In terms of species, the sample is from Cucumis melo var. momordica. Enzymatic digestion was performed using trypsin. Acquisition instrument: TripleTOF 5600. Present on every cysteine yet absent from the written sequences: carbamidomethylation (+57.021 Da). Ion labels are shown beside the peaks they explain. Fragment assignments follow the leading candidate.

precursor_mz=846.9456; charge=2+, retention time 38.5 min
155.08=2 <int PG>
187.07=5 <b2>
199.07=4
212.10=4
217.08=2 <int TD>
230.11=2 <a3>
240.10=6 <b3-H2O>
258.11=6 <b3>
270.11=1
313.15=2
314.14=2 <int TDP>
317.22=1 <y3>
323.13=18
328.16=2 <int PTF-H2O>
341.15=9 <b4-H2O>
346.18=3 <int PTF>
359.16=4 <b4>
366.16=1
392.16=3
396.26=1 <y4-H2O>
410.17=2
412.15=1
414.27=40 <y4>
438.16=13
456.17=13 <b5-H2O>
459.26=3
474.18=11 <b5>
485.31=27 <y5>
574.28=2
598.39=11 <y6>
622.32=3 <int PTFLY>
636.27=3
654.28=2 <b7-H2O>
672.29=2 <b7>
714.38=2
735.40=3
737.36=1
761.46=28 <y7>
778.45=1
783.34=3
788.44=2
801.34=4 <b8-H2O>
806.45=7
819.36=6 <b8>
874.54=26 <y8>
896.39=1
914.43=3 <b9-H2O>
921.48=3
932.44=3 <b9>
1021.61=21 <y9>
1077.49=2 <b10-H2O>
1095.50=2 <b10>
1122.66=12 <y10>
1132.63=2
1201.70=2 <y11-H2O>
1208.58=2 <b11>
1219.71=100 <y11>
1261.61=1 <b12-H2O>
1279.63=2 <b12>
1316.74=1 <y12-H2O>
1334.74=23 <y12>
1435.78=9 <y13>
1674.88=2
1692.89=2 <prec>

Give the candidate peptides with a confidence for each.
EGATDPTFLYIAPGLK (prob. 99%)

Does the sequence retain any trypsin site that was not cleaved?
No missed cleavages.

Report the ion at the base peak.
It is y11 at m/z 1219.71: the last 11 residues (PTFLYIAPGLK), charge 1+.